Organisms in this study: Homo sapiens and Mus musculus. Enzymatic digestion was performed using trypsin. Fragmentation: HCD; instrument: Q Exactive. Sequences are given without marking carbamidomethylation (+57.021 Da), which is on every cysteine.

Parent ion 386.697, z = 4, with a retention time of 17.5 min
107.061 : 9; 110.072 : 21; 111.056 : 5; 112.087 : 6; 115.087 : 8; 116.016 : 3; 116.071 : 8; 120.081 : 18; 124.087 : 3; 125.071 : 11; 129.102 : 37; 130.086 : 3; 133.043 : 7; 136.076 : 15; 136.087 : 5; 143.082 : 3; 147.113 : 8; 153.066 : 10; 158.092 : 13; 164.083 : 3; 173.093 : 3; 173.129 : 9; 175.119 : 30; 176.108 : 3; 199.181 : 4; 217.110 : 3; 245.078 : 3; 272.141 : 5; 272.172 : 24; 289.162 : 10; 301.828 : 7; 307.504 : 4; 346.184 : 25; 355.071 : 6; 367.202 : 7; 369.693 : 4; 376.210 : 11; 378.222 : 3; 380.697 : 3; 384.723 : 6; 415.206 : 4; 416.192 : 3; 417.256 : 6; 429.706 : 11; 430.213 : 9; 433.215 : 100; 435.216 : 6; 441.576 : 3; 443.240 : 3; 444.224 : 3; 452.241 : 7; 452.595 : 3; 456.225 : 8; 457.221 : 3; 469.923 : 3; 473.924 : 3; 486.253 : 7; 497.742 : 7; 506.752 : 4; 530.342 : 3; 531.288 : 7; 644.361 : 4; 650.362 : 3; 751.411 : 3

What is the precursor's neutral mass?
Neutral mass = 4 × (m/z − 1.00728) = 1542.759 Da.

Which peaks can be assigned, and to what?
* 175.119 = y1
* 289.162 = y3
* 346.184 = y4
* 433.215 = y5
* 217.110 = y5++
* 650.362 = b6
* 751.411 = b7
* 376.210 = b7++
* 456.225 = b8++
* 506.752 = b9++
* 457.221 = b14+++
* 158.092 = y1-NH3
* 415.206 = y5-H2O
* 416.192 = y5-NH3
* 367.202 = b7-H2O++
* 497.742 = b9-H2O++
* 110.072 = Imm-H
* 112.087 = Imm-R-NH3
* 133.043 = Imm-C(cam)

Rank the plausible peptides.
#1 LGKHDVTCTVSGGGR (prob. 99%)

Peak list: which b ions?
b6, b7, b8, b9 and b14.

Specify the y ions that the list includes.
y1, y3, y4 and y5.